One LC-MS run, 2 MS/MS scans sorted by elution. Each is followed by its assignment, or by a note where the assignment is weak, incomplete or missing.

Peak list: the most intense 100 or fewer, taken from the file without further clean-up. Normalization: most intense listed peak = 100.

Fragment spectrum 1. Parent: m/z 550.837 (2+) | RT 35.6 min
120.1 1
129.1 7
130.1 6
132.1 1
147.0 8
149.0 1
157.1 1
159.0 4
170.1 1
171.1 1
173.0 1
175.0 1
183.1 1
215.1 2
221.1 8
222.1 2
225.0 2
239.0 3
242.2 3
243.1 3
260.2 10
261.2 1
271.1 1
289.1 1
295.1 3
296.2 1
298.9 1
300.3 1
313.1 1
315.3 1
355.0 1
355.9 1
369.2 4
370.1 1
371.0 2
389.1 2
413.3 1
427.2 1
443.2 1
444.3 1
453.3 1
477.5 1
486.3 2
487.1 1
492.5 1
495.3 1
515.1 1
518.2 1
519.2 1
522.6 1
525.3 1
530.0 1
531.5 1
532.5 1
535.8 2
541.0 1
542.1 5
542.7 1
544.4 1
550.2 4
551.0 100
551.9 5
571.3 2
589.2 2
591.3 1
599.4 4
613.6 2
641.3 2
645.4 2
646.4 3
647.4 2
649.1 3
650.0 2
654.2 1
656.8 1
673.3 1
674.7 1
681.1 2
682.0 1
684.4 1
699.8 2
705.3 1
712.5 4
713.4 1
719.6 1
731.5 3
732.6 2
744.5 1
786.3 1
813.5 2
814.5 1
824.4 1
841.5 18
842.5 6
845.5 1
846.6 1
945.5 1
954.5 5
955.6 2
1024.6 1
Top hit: KNIVKELEK (more likely than not) or KNIVKEELK (less likely)
Annotation, taking the likeliest candidate: y1-H2O = 129.1 | y1 = 147.0 | a2 = 215.1 | b2 = 243.1 | y3 = 389.1 | y4 = 518.2 | precursor-H2O++ = 542.1 | y5 = 646.4 | a6 = 684.4 | b6 = 712.5 | b6 isotope = 713.4 | y7-NH3 = 841.5 | y7-NH3 isotope = 842.5 | b8 = 954.5

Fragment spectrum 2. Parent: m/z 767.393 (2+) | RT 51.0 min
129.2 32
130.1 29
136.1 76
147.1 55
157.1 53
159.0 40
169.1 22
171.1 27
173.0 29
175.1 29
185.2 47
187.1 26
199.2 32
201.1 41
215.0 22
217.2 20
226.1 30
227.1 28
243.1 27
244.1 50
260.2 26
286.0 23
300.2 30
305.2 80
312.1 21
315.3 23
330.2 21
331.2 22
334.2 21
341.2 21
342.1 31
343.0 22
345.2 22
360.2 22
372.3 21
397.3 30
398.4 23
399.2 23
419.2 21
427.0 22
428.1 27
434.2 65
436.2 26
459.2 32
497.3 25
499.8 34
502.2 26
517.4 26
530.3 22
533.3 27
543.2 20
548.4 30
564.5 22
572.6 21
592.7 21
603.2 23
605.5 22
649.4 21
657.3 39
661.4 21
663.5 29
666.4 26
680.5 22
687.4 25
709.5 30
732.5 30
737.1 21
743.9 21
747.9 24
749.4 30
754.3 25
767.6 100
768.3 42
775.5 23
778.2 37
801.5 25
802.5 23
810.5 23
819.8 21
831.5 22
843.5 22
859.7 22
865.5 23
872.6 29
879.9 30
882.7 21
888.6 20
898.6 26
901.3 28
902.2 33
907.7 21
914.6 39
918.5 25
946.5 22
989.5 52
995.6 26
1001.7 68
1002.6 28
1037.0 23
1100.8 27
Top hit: no reliable match

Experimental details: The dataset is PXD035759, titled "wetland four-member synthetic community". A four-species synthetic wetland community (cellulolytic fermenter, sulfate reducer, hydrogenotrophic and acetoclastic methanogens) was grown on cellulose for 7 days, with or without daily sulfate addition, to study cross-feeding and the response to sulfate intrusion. Sample details: organism: Ruminiclostridium cellulolyticum + Desulfovibrio vulgaris + Methanospirillum hungatei + Methanosaeta concilii; strain: H10 + Hildenborough + JF-1 + GP6; material: cells (quad-culture cell pellet); medium: modified VM medium with 10 g/L cellulose. The digestion used trypsin. MS/MS on LTQ Orbitrap Elite, fragmentation by HCD. The fragment scans are low resolution (about ±0.5 m/z).